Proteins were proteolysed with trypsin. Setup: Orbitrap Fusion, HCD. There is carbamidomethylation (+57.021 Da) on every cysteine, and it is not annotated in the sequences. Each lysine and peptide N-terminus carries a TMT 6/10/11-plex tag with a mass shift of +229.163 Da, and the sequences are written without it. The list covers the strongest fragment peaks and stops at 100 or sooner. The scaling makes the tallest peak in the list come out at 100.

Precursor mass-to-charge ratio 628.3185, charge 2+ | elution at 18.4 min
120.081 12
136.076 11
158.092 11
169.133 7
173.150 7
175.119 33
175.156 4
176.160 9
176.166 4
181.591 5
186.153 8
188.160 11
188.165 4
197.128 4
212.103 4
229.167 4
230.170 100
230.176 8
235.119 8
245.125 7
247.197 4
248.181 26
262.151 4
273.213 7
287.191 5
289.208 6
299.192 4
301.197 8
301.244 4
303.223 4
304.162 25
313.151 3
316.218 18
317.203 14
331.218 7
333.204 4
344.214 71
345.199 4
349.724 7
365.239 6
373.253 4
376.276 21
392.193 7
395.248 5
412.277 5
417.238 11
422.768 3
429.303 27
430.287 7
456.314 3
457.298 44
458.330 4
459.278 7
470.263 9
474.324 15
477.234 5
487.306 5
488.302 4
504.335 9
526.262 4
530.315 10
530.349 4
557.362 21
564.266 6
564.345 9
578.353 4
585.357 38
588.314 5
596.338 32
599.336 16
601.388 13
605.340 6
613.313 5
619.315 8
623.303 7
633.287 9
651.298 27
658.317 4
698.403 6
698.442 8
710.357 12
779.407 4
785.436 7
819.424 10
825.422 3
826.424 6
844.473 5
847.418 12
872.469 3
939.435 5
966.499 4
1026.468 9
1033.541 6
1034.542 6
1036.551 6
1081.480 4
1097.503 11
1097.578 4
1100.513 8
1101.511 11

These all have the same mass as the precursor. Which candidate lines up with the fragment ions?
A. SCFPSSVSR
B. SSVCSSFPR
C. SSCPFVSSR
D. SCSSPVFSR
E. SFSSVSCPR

D fits best. Matched b and y fragment ions: 6 for A, 3 for B, 5 for C, 10 for D and 3 for E.

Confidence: confident
Fragment matches:
175.119  y1
262.151  y2
605.340  y5
779.407  y7
939.435  y8
317.203  b1
477.234  b2
564.266  b3
651.298  b4
847.418  b6
158.092  y1-NH3
245.125  y2-NH3
392.193  y3-NH3
588.314  y5-NH3
633.287  b4-H2O
289.208  a1
623.303  a4
819.424  a6
619.315  prec-H2O++
120.081  immonium F
230.170  intact tag